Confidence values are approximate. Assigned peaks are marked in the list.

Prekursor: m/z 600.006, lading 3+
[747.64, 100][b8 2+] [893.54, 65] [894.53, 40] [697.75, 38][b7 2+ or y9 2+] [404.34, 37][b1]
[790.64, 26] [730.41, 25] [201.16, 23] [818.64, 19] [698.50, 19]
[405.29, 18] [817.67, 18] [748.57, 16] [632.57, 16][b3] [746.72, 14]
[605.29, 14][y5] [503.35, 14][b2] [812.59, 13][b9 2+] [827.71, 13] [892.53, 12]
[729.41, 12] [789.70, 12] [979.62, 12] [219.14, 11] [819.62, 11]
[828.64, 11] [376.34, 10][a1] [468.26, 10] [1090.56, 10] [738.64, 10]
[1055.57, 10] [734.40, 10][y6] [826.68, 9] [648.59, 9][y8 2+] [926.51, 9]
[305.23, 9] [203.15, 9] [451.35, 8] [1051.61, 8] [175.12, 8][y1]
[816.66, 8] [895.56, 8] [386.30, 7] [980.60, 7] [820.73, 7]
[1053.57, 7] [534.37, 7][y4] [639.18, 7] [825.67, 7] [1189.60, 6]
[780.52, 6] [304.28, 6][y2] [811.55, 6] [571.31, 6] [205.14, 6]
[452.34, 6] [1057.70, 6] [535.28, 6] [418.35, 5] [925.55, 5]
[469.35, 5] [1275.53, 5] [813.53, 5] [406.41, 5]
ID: (itraq8)-VVEK(itraq8)EAETER
Match confidence: 99%
Mods: an iTRAQ 8-plex tag on the N-terminus and an iTRAQ 8-plex tag on K4
Chemical formula: C63[13C]14H132N20[15N]2O26
Monoisotopic mass: 1797.0094 Da
Matched intensity: 32%
Backbone bonds with an ion: 8 of 9
Residues the ladder does not order: E7-T8

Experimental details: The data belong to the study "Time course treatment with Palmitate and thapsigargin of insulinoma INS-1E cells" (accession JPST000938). The origin of the sample is Rattus rattus. Sample details: material: INS-1E insulinoma cells; strain: INS-1E. The protease used was trypsin. Spectra were recorded on LTQ Orbitrap Velos using CID fragmentation. Fragment masses are of low resolution, good to about 0.5 m/z.